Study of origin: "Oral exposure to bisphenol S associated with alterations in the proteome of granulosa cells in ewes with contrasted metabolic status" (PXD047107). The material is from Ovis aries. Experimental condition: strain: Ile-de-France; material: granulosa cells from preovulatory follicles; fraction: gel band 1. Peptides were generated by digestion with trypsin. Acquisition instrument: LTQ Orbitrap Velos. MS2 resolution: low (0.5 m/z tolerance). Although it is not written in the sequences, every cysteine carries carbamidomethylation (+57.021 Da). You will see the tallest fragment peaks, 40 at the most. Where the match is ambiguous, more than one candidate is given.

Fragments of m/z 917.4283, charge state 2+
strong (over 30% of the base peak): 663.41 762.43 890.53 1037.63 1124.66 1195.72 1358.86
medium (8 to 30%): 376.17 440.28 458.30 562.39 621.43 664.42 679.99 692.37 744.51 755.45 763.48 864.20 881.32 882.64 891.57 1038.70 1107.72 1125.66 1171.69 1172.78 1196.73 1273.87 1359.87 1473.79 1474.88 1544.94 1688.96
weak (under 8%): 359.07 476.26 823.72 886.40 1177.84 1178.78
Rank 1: TSTADYASFKVTGENDK
Assignment confidence: 99%
Modifications: none
Mass error: -0.4 ppm
Share of listed intensity explained: 89%
Backbone bonds with an ion: 12 of 16
Order not shown by the fragments: T1-S2, G13-E14, N15-K17
Interpreted peaks:
1124.66 → y(10)
1195.72 → y(11)
762.43 → y(7)
663.41 → y(6)
890.53 → y(8)
1037.63 → y(9)
1358.86 → y(12)
1196.73 → y(11) iso1
562.39 → y(5)
1125.66 → y(10) iso1
1171.69 → b(11)
679.99 → y(12)^2
1359.87 → y(12) iso1
376.17 → y(3)
1172.78 → b(11) iso1
1038.70 → y(9) iso1
891.57 → y(8) iso1
1473.79 → y(13)
763.48 → y(7) iso1
664.42 → y(6) iso1
458.30 → b(5)-H2O
692.37 → b(7)-H2O
1474.88 → y(13) iso1
1107.72 → y(10)-NH3
744.51 → y(7)-H2O
1544.94 → y(14)
621.43 → b(6)-H2O
823.72 → y(15)^2
1177.84 → y(11)-H2O
476.26 → b(5)